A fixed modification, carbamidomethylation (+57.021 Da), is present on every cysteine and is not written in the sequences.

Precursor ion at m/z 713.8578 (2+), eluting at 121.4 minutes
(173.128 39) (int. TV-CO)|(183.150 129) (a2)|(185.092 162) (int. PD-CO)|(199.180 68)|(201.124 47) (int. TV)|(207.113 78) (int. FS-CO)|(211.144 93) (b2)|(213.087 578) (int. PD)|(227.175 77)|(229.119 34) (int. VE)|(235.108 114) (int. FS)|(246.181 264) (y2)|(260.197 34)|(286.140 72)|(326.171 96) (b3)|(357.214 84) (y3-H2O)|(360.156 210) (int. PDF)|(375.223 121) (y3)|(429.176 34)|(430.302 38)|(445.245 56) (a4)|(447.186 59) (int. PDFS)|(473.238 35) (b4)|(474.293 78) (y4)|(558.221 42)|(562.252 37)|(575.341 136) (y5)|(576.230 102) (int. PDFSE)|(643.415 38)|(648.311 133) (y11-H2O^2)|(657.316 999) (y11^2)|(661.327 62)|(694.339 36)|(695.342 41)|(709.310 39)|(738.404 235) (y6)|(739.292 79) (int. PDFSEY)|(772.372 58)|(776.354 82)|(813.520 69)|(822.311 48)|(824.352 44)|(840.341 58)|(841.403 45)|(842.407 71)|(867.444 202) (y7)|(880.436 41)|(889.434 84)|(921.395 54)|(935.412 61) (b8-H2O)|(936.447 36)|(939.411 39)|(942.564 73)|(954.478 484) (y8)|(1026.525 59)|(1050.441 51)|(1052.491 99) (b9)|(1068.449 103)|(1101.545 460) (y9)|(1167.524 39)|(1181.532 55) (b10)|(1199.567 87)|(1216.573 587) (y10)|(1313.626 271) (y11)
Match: IPDFSEYTVEVK [confident]
Modifications: none
Elemental formula: C66H99N13O22
Intensity explained: 78%
Bonds covered: 10 of 11
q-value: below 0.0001
From protein: Endoribonuclease YicC-like C-terminal domain-containing protein (aq_771, O66970)
Location: 94-105
Protein's organism: Aquifex aeolicus
Neutral mass: 1425.701 Da
Order taken from the database: V11-K12

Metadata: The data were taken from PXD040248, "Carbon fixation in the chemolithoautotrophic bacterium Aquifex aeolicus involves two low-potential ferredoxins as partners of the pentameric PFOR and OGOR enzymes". Sample species: Aquifex aeolicus. Sample details: strain: VF5; material: cells; medium: SME mineral medium with thiosulfate under H2/CO2; time: late exponential phase; extract: total protein extract (5% SDS), S-Trap digestion. The digest was prepared with trypsin. Data were collected with HCD fragmentation on Q Exactive.